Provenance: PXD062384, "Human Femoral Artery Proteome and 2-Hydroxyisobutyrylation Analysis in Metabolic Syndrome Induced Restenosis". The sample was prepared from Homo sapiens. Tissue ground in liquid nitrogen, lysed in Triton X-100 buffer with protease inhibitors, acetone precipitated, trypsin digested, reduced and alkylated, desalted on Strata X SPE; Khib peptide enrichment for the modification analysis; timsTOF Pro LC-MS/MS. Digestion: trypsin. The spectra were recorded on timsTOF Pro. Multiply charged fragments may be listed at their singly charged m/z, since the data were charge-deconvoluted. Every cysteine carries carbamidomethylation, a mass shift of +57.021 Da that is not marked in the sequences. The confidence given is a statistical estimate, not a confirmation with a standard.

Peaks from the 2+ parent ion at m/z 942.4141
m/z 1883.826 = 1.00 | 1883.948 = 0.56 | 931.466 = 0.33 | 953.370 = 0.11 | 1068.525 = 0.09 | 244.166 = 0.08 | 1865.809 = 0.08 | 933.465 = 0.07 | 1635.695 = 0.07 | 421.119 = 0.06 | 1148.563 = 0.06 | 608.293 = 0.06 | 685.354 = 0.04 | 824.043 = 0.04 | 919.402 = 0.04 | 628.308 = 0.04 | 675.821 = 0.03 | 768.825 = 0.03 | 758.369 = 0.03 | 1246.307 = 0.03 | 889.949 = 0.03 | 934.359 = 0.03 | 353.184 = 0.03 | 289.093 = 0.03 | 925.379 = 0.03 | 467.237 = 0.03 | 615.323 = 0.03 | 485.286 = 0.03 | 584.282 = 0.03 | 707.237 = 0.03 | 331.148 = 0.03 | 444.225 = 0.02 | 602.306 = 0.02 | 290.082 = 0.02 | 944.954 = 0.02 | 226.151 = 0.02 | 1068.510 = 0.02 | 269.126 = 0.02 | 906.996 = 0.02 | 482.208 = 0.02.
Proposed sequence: FTCEMFHPNIYPDGR
Conf.: 90%
Other contenders: -
Modifications: only the fixed ones | Chemical formula: C84H118N22O24S2 | Theoretical neutral mass: 1882.8131 Da | Share of listed intensity explained: 50% | Backbone bonds with an ion: 5 of 14 | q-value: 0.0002 | From protein: Ubiquitin-conjugating enzyme E2 G2 (UBE2G2, P60604) | Protein positions: 73-87 | Taxon: Homo sapiens | Precursor neutral mass: 1882.814 Da | Stretches of unproven order: F1-T2, C3-M5, P8-Y11, P12-R15
What each peak is:
m/z 1883.826 = 1.00 prec | 1883.948 = 0.56 ? | 931.466 = 0.33 y8 | 953.370 = 0.11 b7 | 1068.525 = 0.09 y9 | 244.166 = 0.08 ? | 1865.809 = 0.08 ? | 933.465 = 0.07 ? | 1635.695 = 0.07 y13 | 421.119 = 0.06 ? | 1148.563 = 0.06 ? | 608.293 = 0.06 y10^2 | 685.354 = 0.04 ? | 824.043 = 0.04 ? | 919.402 = 0.04 ? | 628.308 = 0.04 ? | 675.821 = 0.03 ? | 768.825 = 0.03 ? | 758.369 = 0.03 ? | 1246.307 = 0.03 ? | 889.949 = 0.03 ? | 934.359 = 0.03 ? | 353.184 = 0.03 ? | 289.093 = 0.03 ? | 925.379 = 0.03 a7 | 467.237 = 0.03 ? | 615.323 = 0.03 ? | 485.286 = 0.03 ? | 584.282 = 0.03 ? | 707.237 = 0.03 ? | 331.148 = 0.03 ? | 444.225 = 0.02 y4 | 602.306 = 0.02 ? | 290.082 = 0.02 ? | 944.954 = 0.02 ? | 226.151 = 0.02 ? | 1068.510 = 0.02 ? | 269.126 = 0.02 ? | 906.996 = 0.02 ? | 482.208 = 0.02 ?.